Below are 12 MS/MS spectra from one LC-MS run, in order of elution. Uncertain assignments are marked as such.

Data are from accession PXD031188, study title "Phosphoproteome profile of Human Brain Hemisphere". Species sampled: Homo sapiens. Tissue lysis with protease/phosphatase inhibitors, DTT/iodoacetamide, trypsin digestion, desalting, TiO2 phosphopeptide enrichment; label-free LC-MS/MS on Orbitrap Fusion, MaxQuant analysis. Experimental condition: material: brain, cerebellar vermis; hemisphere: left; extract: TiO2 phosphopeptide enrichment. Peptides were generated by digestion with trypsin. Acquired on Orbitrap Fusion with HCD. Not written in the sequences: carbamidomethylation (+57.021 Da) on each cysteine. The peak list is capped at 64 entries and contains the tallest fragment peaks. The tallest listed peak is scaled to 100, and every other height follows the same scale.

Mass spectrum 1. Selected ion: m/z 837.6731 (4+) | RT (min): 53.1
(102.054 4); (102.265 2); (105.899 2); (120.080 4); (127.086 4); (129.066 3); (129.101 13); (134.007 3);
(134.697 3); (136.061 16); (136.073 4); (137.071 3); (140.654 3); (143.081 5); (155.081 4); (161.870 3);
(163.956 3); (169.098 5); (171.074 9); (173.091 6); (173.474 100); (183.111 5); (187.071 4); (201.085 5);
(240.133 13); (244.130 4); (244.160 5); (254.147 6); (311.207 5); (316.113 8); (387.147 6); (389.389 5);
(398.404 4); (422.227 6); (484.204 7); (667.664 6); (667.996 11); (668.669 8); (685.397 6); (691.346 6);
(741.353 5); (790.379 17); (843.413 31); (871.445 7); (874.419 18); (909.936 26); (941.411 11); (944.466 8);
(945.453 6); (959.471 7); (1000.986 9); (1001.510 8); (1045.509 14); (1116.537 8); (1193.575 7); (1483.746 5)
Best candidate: AEDAPAKEEPKQADVPAAVTAAAATTPAAEDAAAK
Confidence: 90%
What each peak is: 843.413 [y9]; 909.936 [b18(2+)]; 874.419 [b17(2+)]; 790.379 [b15(2+)]; 1045.509 [y11]; 129.101 [y1-H2O]; 240.133 [APA internal]; 941.411 [b9]; 1000.986 [b20-H2O(2+)]; 944.466 [y10]; 316.113 [b3]; 1116.537 [y12]; 959.471 [b19(2+)]; 484.204 [b5]; 1193.575 [b25-H2O(2+)]; 387.147 [b4]; 173.091 [a2]; 201.085 [b2]; 102.054 [imm E]

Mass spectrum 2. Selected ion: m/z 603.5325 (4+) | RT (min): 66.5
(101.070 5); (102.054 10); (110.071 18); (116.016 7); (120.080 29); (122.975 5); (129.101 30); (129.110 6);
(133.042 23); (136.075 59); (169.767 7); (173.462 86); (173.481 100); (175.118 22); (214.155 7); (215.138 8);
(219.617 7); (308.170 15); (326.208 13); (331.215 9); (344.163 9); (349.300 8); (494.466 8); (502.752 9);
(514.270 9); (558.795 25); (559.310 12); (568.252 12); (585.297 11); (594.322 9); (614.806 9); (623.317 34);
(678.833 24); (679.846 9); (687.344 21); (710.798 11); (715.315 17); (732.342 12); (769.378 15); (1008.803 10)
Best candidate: VAHMEFCYQELCQLAAERR
Confidence: 90%
What each peak is: 136.075 [imm Y]; 623.317 [y10(2+)]; 120.080 [imm F]; 558.795 [y9(2+)]; 678.833 [y11-NH3(2+)]; 133.042 [imm C(cam)]; 175.118 [y1]; 687.344 [y11(2+)]; 110.071 [imm H]; 715.315 [b6]; 308.170 [b3]; 568.252 [b5]; 102.054 [imm E]; 331.215 [y2]; 614.806 [y10-NH3(2+)]; 514.270 [y4-NH3]; 101.070 [imm Q]

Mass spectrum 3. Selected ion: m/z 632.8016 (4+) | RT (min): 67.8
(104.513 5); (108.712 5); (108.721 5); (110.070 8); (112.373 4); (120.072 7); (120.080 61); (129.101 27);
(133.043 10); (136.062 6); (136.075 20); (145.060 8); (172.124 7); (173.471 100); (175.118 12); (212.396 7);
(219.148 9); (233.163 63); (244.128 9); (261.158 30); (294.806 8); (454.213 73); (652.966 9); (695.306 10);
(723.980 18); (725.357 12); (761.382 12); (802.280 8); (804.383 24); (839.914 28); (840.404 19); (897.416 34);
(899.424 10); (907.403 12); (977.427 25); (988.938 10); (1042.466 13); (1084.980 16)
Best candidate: LFVSGACDASAKLWDVREGMCR
Confidence: 90%
What each peak is: 454.213 [y7(2+)]; 233.163 [a2]; 120.080 [imm F]; 897.416 [y15(2+)]; 261.158 [b2]; 839.914 [y14(2+)]; 977.427 [y16(2+)]; 804.383 [y13(2+)]; 1084.980 [y19(2+)]; 725.357 [y11(2+)]; 175.118 [y1]; 907.403 [y7]; 133.043 [imm C(cam)]; 244.128 [VSG internal]; 145.060 [SG internal]

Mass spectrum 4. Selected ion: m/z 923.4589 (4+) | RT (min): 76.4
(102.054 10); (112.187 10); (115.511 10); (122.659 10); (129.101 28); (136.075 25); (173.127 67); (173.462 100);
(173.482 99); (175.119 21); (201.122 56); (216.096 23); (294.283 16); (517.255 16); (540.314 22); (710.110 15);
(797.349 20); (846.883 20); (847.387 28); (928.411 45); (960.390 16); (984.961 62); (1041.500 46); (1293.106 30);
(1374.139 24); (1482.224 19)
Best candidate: TVISQSLSKYSNSDVIIYVGCGERGNEMSEVLR
Confidence: 90%
What each peak is: 173.127 [a2]; 984.961 [y17(2+)]; 201.122 [b2]; 1041.500 [y18(2+)]; 928.411 [y16(2+)]; 847.387 [y15(2+) 13C]; 136.075 [imm Y]; 1374.139 [y24(2+)]; 216.096 [SQ internal]; 175.119 [y1]; 846.883 [y15(2+)]; 797.349 [y14(2+)]; 102.054 [imm E]

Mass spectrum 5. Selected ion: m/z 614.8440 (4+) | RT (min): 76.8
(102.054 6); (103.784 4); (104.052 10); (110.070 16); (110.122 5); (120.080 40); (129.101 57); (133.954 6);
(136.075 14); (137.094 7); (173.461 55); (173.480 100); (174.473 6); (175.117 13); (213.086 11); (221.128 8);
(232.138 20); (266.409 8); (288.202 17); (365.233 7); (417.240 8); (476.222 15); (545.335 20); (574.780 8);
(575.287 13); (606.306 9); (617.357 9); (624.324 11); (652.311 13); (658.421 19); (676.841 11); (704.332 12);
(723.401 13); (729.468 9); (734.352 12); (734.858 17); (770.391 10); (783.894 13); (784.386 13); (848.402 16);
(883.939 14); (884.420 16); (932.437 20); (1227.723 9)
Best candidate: [-17.0265]-QQVHVELDVAKPDLTAALKEIR
Confidence: 90%
What each peak is: 932.437 [b8]; 545.335 [y4]; 658.421 [y5]; 288.202 [y2]; 110.070 [imm H]; 476.222 [b4]; 175.117 [y1]; 575.287 [b5]; 704.332 [b6]; 729.468 [y6]; 417.240 [y3]; 365.233 [y6(2+)]; 102.054 [imm E]

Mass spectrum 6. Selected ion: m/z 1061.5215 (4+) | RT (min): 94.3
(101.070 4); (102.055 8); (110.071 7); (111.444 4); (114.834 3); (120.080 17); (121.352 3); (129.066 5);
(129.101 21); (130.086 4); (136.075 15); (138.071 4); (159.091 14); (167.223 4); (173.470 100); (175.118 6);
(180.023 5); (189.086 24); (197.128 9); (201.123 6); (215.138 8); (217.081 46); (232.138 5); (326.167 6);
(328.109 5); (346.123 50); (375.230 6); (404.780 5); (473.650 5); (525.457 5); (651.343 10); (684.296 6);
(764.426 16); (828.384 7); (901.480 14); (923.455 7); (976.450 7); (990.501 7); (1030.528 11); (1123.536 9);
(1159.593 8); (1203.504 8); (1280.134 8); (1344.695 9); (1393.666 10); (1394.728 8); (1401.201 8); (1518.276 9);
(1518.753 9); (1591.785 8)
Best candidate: SEEITTGSAWFSFLESHNKLDKDNLSYIEHIFEISR
Confidence: 60%
Other contenders: none of these, probability 40%
What each peak is: 346.123 [b3]; 217.081 [b2]; 189.086 [a2]; 120.080 [imm F]; 764.426 [y6]; 136.075 [imm Y]; 159.091 [imm W]; 901.480 [y7]; 1030.528 [y8]; 651.343 [y5]; 197.128 [IT-H2O internal]; 215.138 [IT internal]; 102.055 [imm E]; 110.071 [imm H]; 375.230 [y3]; 175.118 [y1]; 201.123 [LS internal]; 328.109 [b3-H2O]

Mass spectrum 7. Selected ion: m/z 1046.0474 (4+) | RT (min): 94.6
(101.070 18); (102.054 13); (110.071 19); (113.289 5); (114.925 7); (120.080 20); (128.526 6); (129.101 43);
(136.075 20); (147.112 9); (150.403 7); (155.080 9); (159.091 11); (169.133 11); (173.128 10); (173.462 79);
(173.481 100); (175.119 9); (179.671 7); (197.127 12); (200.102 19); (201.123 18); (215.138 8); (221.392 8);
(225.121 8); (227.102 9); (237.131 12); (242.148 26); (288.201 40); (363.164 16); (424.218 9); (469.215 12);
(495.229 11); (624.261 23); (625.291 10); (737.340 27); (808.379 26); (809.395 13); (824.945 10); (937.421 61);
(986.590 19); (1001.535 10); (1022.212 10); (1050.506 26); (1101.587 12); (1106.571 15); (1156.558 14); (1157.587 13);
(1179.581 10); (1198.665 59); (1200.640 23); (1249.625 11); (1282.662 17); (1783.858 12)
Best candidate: VHEEEIAELQAQIQYAQISVEMDVTKPDLSAALKDIR
Confidence: 90%
What each peak is: 937.421 [b8]; 1198.665 [y11]; 288.201 [y2]; 737.340 [b6]; 1050.506 [b9]; 808.379 [b7]; 624.261 [b5]; 1200.640 [y22(2+)]; 136.075 [imm Y]; 110.071 [imm H]; 986.590 [y9]; 101.070 [imm Q]; 363.164 [QYA internal]; 102.054 [imm E]; 237.131 [b2]; 469.215 [b8(2+)]; 495.229 [b4]; 1249.625 [b11]; 175.119 [y1]

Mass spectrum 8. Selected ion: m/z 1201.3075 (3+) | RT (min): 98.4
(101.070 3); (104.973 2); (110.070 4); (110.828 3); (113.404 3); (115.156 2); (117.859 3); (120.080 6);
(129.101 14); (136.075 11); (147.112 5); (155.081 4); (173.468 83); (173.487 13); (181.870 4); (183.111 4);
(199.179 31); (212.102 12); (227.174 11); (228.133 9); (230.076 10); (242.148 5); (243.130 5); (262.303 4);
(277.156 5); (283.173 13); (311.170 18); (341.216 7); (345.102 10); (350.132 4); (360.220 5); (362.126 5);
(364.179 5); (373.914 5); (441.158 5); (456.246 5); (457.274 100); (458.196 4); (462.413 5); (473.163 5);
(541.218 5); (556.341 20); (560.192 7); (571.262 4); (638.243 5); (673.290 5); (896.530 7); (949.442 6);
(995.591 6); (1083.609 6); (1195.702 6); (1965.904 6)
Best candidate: IINDDQSLYADVYLEDGLIKQIGENLIVPGGVK
Confidence: 90%
What each peak is: 457.274 [y5]; 199.179 [a2]; 556.341 [y6]; 311.170 [VPGG internal]; 129.101 [y1-H2O]; 212.102 [PGG internal]; 136.075 [imm Y]; 227.174 [b2]; 345.102 [NDD internal]; 341.216 [b3]; 1195.702 [y12]; 473.163 [NDDQ internal]; 456.246 [b4]; 147.112 [y1]; 360.220 [y4]; 350.132 [YAD internal]; 101.070 [imm Q]

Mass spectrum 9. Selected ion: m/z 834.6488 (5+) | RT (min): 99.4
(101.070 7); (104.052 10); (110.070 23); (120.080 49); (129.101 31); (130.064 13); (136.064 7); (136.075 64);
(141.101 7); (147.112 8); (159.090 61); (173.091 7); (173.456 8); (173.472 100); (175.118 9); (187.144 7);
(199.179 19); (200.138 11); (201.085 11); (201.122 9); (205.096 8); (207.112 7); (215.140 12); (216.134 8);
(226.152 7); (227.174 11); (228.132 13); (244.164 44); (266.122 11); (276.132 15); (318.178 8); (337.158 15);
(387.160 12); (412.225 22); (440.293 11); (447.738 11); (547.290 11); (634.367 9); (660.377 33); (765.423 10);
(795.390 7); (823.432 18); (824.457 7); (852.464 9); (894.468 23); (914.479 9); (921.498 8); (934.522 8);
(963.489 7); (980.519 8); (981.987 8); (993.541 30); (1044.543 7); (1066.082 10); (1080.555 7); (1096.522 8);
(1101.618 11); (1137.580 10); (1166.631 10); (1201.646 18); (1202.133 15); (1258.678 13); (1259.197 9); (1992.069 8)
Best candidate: GHAAPILYAVWAEAGFLAEAELLNLRKISSDLDGHPVPK
Confidence: 90%
What each peak is: 136.075 [imm Y]; 159.090 [imm W]; 120.080 [imm F]; 244.164 [y2]; 660.377 [b7]; 129.101 [y1-H2O]; 993.541 [b10]; 894.468 [b9]; 110.070 [imm H]; 412.225 [b8(2+)]; 199.179 [IL-CO internal]; 823.432 [b8]; 1201.646 [y22(2+)]; 337.158 [b4]; 276.132 [AGF internal]; 228.132 [LN internal]; 387.160 [WAE internal]; 547.290 [b6]; 201.085 [AE internal]; 227.174 [IL internal]; 447.738 [b9(2+)]; 1101.618 [y20(2+)]; 200.138 [LN-CO internal]; 440.293 [y4]; 266.122 [b3]; 1066.082 [y19(2+)]; 201.122 [IS internal]; 634.367 [y6]; 205.096 [GF internal]; 147.112 [y1]; 318.178 [GFL internal]; 226.152 [y2-H2O]; 173.091 [AE-CO internal]

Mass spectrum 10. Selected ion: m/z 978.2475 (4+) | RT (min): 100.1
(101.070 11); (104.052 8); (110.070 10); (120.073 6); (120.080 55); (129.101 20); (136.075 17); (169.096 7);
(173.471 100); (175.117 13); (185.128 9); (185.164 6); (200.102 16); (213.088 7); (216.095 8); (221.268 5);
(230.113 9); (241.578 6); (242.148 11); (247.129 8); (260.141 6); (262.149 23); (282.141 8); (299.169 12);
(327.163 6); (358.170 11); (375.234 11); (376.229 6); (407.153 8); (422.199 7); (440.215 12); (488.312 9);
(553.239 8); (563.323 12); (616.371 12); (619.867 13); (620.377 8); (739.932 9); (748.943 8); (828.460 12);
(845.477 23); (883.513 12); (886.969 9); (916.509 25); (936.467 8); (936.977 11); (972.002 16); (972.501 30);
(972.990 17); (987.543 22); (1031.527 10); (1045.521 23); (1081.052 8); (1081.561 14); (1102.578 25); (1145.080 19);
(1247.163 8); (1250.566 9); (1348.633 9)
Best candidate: [-17.0265]-QVAGTMKLELAQYREVAAFAQFGSDLDAATQQLLSR
Confidence: 90%
What each peak is: 120.080 [imm F]; 972.501 [b18(2+) 13C]; 1102.578 [y10]; 916.509 [y8]; 845.477 [y7]; 262.149 [y2]; 1045.521 [b19(2+)]; 987.543 [y9]; 1145.080 [b21(2+)]; 136.075 [imm Y]; 200.102 [AQ internal]; 972.002 [b18(2+)]; 1081.561 [b20(2+) 13C]; 175.117 [y1]; 440.215 [b5]; 616.371 [y5]; 828.460 [y7-NH3]; 101.070 [imm Q]; 375.234 [y3]; 358.170 [TQQ internal]; 242.148 [QL internal]; 936.977 [b17(2+) 13C]; 488.312 [y4]; 185.128 [LA internal]; 230.113 [TQ internal]; 282.141 [b3]; 407.153 [FGSD internal]; 553.239 [b6-H2O]; 104.052 [imm M]; 1081.052 [b20(2+)]; 936.467 [b17(2+)]; 422.199 [b5-H2O]; 260.141 [MK internal]

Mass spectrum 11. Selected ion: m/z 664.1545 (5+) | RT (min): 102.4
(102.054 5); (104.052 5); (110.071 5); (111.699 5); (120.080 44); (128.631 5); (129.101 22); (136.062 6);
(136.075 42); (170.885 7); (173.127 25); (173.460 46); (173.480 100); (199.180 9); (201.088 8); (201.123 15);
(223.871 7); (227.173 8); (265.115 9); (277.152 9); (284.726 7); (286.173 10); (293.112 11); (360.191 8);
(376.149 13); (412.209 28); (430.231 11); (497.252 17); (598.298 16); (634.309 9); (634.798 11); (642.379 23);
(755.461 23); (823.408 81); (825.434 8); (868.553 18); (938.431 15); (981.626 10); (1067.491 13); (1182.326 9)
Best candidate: SVKDLVILLYETALLSSGFSLEDPQTHANR
Confidence: 90%
What each peak is: 823.408 [y7]; 120.080 [imm F]; 136.075 [imm Y]; 412.209 [y7(2+)]; 173.127 [LS-CO internal]; 755.461 [b7]; 642.379 [b6]; 868.553 [b8]; 497.252 [y4]; 598.298 [y5]; 938.431 [y8]; 201.123 [LS internal]; 1067.491 [y9]; 430.231 [b4]; 293.112 [YE internal]; 981.626 [b9]; 286.173 [TAL internal]; 265.115 [YE-CO internal]; 634.309 [y11(2+)]; 277.152 [LY internal]; 199.180 [IL-CO internal]; 360.191 [y3]; 227.173 [IL internal]; 102.054 [imm E]; 110.071 [imm H]

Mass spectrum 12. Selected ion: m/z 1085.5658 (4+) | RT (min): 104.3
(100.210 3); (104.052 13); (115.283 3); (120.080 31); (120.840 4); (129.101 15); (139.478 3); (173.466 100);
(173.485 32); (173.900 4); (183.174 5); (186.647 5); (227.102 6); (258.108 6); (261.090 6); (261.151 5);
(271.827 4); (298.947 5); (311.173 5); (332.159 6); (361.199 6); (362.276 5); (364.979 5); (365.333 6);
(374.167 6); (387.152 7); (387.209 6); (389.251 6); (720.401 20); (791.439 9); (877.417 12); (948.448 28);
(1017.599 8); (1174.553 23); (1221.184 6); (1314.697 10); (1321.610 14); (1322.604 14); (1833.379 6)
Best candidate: [-17.0265]-QFAPIHAEAPEFMEMSVEQEILVTGIKVVDLLAPYAKGGK
Confidence: 90%
What each peak is: 120.080 [imm F]; 948.448 [b9]; 1174.553 [b11]; 720.401 [y7]; 129.101 [y1-H2O]; 1322.604 [b12 13C]; 1321.610 [b12]; 104.052 [imm M]; 877.417 [b8]; 791.439 [y8]; 1017.599 [y10]; 374.167 [PEF internal]; 1221.184 [y23(2+)]; 389.251 [y4]; 332.159 [APY internal]; 261.151 [y3]